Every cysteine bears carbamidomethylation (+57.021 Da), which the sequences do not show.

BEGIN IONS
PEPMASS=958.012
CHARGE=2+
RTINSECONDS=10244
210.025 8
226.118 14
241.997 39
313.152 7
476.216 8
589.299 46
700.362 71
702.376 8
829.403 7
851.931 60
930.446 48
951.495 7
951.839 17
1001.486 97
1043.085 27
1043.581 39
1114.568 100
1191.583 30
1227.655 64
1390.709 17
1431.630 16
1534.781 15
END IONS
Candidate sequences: {"VLPAGSYIIATEPLDEAR": "85%", "VLPAGSYIIATEPLGEER": "5%"}
Mods: none | Calculated monoisotopic mass: 1914.0098 Da | Intensity explained: 74% | Precursor neutral mass: 1914.009 Da
Matched peaks (first sequence):
- 700.362: y6
- 829.403: y7
- 930.446: y8
- 1001.486: y9
- 1114.568: y10
- 1227.655: y11
- 1390.709: y12
- 1534.781: y14
- 851.931: y16^2
- 226.118: int(PAG)
- 313.152: int(PAGS)
- 476.216: int(PAGSY)
- 589.299: int(PAGSYI)

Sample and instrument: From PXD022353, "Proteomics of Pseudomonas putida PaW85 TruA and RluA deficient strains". Sample: Pseudomonas putida KT2440. The sample: strain: PaW85 (KT2440 isogenic); material: whole cells; genotype: wild type; medium: M9 glucose + casamino acids; time: mid-log phase. The protease here was trypsin. Which instrument? LTQ Orbitrap XL.